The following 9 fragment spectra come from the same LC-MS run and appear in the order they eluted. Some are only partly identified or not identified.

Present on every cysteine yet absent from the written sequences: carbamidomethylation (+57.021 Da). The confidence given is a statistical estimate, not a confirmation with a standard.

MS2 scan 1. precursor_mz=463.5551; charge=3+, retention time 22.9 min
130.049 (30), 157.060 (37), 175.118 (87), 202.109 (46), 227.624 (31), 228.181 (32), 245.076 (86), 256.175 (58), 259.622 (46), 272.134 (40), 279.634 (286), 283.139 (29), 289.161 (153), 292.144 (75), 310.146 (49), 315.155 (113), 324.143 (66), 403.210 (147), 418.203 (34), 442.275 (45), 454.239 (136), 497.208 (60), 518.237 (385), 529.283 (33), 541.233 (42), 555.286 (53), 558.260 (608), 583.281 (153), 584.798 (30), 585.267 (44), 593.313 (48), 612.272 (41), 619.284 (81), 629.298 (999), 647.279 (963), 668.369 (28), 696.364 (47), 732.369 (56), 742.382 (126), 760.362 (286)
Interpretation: RVM(ox)DELAGT(-h2o)ENR
Estimated confidence: fairly high
Next best: RVM(ox)DELAGTE(-h2o)NR (very low)
Localization is not certain.
Molecular formula: C55H93N19O21S | Precursor error: -5.7 ppm | Protein match: LemA family protein (NVIE_017520, A0A060HLB9) | Order not fixed by the main ion series: R1-V2, G8-T9
Peaks accounted for (first sequence): 629.298 y6, 647.279 b5, 558.260 y5, 518.237 b4, 760.362 b6, 279.634 y5²⁺, 289.161 y2, 583.281 b5-CH4SO, 403.210 b3, 454.239 b4-CH4SO, 742.382 y7, 315.155 y6²⁺, 175.118 y1, 245.076 int(DE), 619.284 a5, 324.143 b5²⁺, 256.175 b2, 732.369 a6, 696.364 b6-CH4SO, 259.622 b4²⁺, 202.109 b3²⁺, 541.233 y5-NH3, 612.272 y6-NH3, 272.134 y2-NH3, 418.203 y3, 228.181 a2

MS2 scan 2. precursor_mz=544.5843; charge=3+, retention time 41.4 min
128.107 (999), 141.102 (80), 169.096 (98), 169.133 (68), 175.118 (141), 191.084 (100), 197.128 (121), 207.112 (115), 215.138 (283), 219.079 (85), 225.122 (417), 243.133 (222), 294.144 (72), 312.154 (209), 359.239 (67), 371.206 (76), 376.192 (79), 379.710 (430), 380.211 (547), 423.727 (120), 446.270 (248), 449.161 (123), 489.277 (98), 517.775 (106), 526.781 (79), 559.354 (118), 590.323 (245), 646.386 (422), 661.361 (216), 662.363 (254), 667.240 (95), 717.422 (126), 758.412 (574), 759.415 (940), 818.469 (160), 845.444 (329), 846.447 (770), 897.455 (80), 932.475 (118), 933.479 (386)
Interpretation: MATEM(diox)AM(ox)TASISIAR
Estimated confidence: very low
Next best: M(diox)ATEMAM(ox)TASISIAR (very low)
Localization is not certain.
Peaks accounted for (first sequence): 646.386 y6, 446.270 y4, 818.469 y8, 175.118 y1, 717.422 y7, 559.354 y5, 667.240 b6, 359.239 y3

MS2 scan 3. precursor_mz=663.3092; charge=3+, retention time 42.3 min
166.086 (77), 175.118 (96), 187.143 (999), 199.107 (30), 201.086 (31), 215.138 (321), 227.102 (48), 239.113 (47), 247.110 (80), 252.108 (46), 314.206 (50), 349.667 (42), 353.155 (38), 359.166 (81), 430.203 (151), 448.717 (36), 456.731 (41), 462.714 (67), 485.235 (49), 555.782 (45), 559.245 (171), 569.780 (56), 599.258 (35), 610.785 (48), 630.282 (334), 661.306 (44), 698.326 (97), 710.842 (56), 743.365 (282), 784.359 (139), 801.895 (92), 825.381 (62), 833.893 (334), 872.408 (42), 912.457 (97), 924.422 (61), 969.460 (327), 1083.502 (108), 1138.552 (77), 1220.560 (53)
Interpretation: unassigned

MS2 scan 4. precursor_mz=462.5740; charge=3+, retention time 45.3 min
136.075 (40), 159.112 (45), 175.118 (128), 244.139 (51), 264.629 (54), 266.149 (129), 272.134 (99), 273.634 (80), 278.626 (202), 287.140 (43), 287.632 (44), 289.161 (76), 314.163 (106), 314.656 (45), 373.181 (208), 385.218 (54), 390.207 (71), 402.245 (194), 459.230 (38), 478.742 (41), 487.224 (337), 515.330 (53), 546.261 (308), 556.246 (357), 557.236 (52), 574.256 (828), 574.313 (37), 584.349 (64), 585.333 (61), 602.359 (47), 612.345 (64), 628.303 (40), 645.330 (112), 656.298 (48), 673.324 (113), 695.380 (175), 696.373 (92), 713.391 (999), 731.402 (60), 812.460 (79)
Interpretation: RSENSVE(-h2o)SLLNR
Estimated confidence: fairly high
Next best: n/a
Molecular formula: C56H96N20O21 | Precursor error: -4.1 ppm | Protein match: Protein translocase subunit SecY (secY, A0A060HJD1) | Order not fixed by the main ion series: R1-S2
Peaks accounted for: 713.391 y6, 574.256 b5, 556.246 b5-H2O, 487.224 b4, 546.261 a5, 373.181 b3, 278.626 b5-H2O²⁺, 402.245 y3, 695.380 y6-H2O, 175.118 y1, 673.324 b6, 645.330 a6, 272.134 y2-NH3, 812.460 y7, 289.161 y2, 584.349 y5-H2O, 585.333 y5-NH3, 385.218 y3-NH3, 515.330 y4, 244.139 b2, 656.298 b6-NH3, 602.359 y5, 287.632 b5²⁺, 459.230 a4

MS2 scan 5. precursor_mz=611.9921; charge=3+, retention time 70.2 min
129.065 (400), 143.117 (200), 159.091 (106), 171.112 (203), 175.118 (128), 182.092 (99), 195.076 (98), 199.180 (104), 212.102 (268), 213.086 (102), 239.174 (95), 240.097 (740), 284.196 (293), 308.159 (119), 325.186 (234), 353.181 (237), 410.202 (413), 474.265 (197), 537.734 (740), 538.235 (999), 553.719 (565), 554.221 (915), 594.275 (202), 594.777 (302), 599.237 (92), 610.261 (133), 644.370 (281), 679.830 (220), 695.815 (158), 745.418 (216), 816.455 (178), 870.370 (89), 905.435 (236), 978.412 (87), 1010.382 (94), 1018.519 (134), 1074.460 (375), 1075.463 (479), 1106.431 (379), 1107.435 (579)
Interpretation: KFQLSEN(deam)GIATGLAIDR
Estimated confidence: medium
Next best: n/a
Peaks accounted for: 644.370 y6, 905.435 b8, 745.418 y7, 474.265 y4, 816.455 y8, 1018.519 b9, 175.118 y1

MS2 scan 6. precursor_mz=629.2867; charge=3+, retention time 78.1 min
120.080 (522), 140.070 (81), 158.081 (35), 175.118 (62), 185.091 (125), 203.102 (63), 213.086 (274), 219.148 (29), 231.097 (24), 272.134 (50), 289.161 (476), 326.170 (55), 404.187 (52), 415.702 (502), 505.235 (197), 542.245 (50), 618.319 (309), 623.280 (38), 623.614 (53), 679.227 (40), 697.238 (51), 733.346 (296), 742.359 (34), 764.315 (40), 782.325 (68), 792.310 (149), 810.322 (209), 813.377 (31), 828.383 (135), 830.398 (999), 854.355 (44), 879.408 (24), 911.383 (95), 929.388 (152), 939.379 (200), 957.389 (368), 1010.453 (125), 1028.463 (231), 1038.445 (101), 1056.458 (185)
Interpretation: ETGDNTGIFVPDITDNR with a sodium ion in place of a proton (+21.982 Da); the site is not settled
Estimated confidence: fairly high
Next best: n/a
Protein match: Uncharacterized protein (NVIE_016740, A0A060HS03)
Peaks accounted for: 830.398 y7, 120.080 imm. F, 415.702 y7²⁺, 289.161 y2, 957.389 b9, 618.319 y5, 733.346 y6, 213.086 b2-H2O, 1028.463 a10, 810.322 b8, 939.379 b9-H2O, 505.235 y4, 1056.458 b10, 929.388 a9, 792.310 b8-H2O, 828.383 y15²⁺, 1038.445 b10-H2O, 782.325 a8, 203.102 a2, 175.118 y1, 326.170 int(PDI), 623.614 precursor-NH3³⁺, 404.187 y3, 697.238 b7, 272.134 y2-NH3, 542.245 int(PDITD), 679.227 b7-H2O, 623.280 precursor-H2O³⁺, 813.377 y7-NH3, 231.097 b2

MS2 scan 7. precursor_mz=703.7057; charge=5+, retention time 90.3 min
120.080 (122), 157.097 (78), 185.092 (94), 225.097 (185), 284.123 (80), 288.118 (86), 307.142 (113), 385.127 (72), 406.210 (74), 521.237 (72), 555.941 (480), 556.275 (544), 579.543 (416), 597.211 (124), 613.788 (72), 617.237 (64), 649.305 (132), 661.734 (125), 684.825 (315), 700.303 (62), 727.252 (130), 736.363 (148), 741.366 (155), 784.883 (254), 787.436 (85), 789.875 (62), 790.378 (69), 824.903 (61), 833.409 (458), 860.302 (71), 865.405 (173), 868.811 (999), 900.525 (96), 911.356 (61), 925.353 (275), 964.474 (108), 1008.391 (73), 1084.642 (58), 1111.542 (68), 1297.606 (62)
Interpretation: SHCIAEVENDEMPADLPSLAADFVESKDVCK with a calcium ion in place of two protons (+37.947 Da); the site is not settled
Estimated confidence: fairly high
Next best: n/a
Protein match: Albumin (ALB, P02768)
Peaks accounted for: 868.811 b15²⁺, 556.275 y9²⁺, 555.941 y15³⁺, 833.409 y15²⁺, 684.825 y12²⁺, 925.353 b16²⁺, 784.883 y14²⁺, 225.097 b2, 865.405 y7, 741.366 y13²⁺, 736.363 y6, 649.305 y11²⁺, 727.252 b12²⁺, 661.734 b11²⁺, 597.211 b10²⁺, 120.080 imm. F, 307.142 y2, 964.474 y8, 185.092 int(PS), 284.123 int(PAD), 157.097 int(PS-CO), 406.210 y3, 1008.391 b18-H2O²⁺, 613.788 y10²⁺, 521.237 y4, 385.127 b3, 860.302 b15-NH3²⁺, 1111.542 y9, 1297.606 y11, 700.303 precursor-NH3⁵⁺, 824.903 y15-NH3²⁺

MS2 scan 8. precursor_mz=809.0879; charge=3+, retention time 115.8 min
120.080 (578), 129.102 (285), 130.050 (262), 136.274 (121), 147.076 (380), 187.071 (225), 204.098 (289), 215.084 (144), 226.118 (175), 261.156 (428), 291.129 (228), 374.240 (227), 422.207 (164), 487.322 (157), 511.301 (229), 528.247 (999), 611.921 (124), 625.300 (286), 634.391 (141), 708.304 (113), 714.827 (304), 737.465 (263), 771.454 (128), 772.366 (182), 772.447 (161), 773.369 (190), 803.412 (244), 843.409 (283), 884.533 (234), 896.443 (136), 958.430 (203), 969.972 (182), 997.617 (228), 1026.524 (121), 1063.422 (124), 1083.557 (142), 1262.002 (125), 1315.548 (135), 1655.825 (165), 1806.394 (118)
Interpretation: M(ox)LAVD(-h2o)PFADENNLILHFLINK
Estimated confidence: medium
Next best: n/a
Peaks accounted for: 528.247 b5, 120.080 imm. F, 261.156 y2, 625.300 b6, 129.102 y1-H2O, 843.409 b8, 803.412 precursor-NH3³⁺, 884.533 y7, 511.301 int(ILHF), 997.617 y8, 374.240 y3, 187.071 int(AD), 958.430 b9, 969.972 b17²⁺, 772.366 b7, 487.322 y4, 634.391 y5, 896.443 b16²⁺, 1315.548 b12, 771.454 y6, 1026.524 b18²⁺

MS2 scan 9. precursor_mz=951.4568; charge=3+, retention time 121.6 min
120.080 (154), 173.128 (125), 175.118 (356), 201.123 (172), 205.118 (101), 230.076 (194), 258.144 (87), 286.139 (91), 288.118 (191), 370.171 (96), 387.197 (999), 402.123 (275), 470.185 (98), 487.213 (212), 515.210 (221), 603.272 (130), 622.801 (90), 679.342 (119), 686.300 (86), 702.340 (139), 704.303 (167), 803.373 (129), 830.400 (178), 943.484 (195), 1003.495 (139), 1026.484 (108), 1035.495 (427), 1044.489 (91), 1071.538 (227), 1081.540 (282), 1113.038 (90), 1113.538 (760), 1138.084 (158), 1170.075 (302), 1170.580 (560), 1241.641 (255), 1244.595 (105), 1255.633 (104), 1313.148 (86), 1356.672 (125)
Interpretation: unknown

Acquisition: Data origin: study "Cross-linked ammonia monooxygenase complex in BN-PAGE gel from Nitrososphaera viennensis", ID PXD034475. The sample material stems from Nitrososphaera viennensis EN76. Conditions of this sample: strain: EN76; material: membrane protein complex (ammonia monooxygenase band); treatment: DSSO cross-linking; medium: freshwater medium with ammonium chloride and pyruvate, continuous culture; extract: DDM membrane extract, BN-PAGE band 7. Proteins were subjected to digestion with trypsin. Measured on Q Exactive HF (HCD).